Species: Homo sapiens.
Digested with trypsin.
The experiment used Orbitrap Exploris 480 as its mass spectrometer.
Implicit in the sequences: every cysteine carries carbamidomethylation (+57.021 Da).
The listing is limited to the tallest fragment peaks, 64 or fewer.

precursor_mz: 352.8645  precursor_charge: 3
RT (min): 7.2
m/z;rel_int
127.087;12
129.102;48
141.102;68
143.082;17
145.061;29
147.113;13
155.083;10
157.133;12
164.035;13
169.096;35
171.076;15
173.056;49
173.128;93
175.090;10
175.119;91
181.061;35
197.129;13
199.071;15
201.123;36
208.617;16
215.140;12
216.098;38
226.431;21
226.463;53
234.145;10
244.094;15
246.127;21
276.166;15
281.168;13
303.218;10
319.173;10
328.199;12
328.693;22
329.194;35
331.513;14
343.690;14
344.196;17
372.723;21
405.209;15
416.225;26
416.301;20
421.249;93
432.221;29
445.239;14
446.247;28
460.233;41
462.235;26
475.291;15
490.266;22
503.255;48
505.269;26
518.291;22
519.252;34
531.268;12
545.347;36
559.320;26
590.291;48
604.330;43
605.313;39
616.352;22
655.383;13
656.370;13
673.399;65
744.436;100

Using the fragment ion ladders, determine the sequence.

Taking the precursor at m/z 352.8645 with its charge of 3+, we get a neutral mass of 1055.572 Da.

Start at 19.018 (water plus a proton) and follow the y series from the C-terminus:
y1 175.119: +156.101 = R
y2 303.218: +128.099 = K
y3 416.301: +113.083 = L/I
y4 545.347: +129.046 = E
y5 673.399: +128.052 = Q
y6 744.436: +71.037 = A
Delta mass, final y ion to intact peptide (MH+): 312.14 = a stretch of undetermined residues

Together the steps give <gap 312.14>AQELKR, with each open stretch written as its mass. Leu and Ile weigh the same, so both are written L.

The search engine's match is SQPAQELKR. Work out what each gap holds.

SQP accounts for the 312.14 gap (calc. 312.143).
Peptide mass: 1055.572 Da (calculated).

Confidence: 0.99
Identified fragments: 175.119: y1, 199.071: b2-NH3, 216.098: b2, 281.168: y7³⁺, 303.218: y2, 328.199: y5-H2O²⁺, 328.693: y5-NH3²⁺, 372.723: y6²⁺, 416.301: y3, 421.249: y7²⁺, 545.347: y4, 655.383: y5-H2O, 656.370: y5-NH3, 673.399: y5, 744.436: y6